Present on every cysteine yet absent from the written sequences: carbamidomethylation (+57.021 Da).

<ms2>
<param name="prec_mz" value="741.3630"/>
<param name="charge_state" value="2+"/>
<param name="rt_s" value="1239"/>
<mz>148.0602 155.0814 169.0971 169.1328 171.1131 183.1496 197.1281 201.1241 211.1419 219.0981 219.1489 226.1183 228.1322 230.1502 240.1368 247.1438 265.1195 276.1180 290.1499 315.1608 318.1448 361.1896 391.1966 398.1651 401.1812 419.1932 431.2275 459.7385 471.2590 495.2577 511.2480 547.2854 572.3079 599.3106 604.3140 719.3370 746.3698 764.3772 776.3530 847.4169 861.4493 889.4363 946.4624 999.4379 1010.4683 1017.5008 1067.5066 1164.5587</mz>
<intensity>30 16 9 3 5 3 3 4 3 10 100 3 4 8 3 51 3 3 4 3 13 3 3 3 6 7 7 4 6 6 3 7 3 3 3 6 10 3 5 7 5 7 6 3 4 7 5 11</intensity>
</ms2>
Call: FVAPGYTKGDGLGAE, near certain
Molecular formula: C67H100N16O22
Calculated monoisotopic mass: 1480.7198 Da
Measured neutral mass: 1480.711 Da
Order taken from the database: F1-V2, K8-L12
Ions assigned:
mz,ion
148.06,y1
219.10,y2
276.12,y3
746.37,y8
847.42,y9
1010.47,y10
1067.51,y11
1164.56,y12
247.14,b2
219.15,a2
155.08,internal PG
169.10,internal AP
171.11,internal VA
226.12,internal APG
230.15,internal TK
265.12,internal YT
318.14,internal PGY
419.19,internal PGYT
547.29,internal PGYTK
604.31,internal PGYTKG

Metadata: Organism of origin: Medicago x varia. No protease was added before measurement.